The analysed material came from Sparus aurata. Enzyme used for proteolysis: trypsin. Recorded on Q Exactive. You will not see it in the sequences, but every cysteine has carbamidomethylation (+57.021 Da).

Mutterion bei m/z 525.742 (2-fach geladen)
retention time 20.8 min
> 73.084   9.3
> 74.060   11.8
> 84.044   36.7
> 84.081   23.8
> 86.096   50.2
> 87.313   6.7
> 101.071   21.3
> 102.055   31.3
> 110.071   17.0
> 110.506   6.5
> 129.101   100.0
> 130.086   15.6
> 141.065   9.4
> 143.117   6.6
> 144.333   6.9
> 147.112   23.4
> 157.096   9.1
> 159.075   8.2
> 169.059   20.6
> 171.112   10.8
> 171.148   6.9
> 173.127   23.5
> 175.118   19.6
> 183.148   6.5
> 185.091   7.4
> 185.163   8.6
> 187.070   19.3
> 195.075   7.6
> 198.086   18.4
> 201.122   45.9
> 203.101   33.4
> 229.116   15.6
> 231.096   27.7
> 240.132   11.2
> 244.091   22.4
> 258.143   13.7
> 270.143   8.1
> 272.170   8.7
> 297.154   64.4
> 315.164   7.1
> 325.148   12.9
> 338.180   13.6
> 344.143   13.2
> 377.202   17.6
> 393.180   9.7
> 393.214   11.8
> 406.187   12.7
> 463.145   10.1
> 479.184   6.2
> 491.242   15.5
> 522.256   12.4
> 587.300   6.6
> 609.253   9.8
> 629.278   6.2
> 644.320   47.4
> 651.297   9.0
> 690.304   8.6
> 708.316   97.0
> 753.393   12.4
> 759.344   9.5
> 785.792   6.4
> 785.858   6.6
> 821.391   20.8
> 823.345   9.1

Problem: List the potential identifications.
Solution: EGGVGEEM[+15.9949]VK 0.99

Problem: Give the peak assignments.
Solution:
* 147.112 = y1+
* 393.214 = y3+
* 522.256 = y4+
* 651.297 = y5+
* 708.316 = y6+
* 187.070 = b2+
* 244.091 = b3+
* 129.101 = y1-H2O+
* 130.086 = y1-NH3+
* 587.300 = y5-CH4SO+
* 644.320 = y6-CH4SO+
* 690.304 = y6-H2O+
* 169.059 = b2-H2O+
* 325.148 = b4-H2O+
* 102.055 = a1+
* 159.075 = a2+
* 463.145 = internal GEEM[+15.9949]
* 84.044 = immonium E-H2O
* 84.081 = immonium K-NH3

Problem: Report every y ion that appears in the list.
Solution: y1, y3, y4, y5 and y6.

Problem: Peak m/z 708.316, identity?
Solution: m/z 708.316 is due to y6+, that is, the last 6 residues (GEEMVK), charge 1+.

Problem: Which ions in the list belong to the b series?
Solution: b2 and b3.

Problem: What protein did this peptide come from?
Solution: Rapunzel 5 (rpz5, A0A671W2N1), residues 199 to 208.